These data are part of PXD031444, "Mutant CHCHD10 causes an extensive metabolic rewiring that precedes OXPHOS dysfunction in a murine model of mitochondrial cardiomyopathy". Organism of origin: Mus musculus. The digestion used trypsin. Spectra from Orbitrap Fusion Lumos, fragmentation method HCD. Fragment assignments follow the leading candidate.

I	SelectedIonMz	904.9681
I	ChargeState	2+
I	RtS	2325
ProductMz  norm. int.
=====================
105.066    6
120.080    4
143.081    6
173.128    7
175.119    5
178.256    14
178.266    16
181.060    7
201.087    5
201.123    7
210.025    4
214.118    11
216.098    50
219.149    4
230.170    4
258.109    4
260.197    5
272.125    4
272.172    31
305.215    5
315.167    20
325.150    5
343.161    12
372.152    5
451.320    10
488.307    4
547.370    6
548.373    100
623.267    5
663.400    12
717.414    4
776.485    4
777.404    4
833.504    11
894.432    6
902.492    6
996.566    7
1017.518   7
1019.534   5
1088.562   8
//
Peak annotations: y2 at 548.37; a4 at 315.17; b4 at 343.16; y3 at 663.40; y5 at 833.50; b3 at 214.12; y1 at 451.32; y6 at 996.57; b2 at 143.08; internal AE at 201.09; internal NQE at 372.15; b4-H2O at 325.15; cleaved tag at 305.22; internal AAE at 272.13; internal QE at 258.11; y4 at 776.49
Best candidate: AAAEVNQEYGLDPK(tmtpro) [confident]
Molecular formula: C73[13C]7H126N18[15N]2O27
Explained intensity: 50%
Cleavages seen: 9 of 13
From protein: Fumarate hydratase, mitochondrial (Fh, P97807)
Residues: 99-112
Protein's organism: Mus musculus
Neutral mass: 1807.922 Da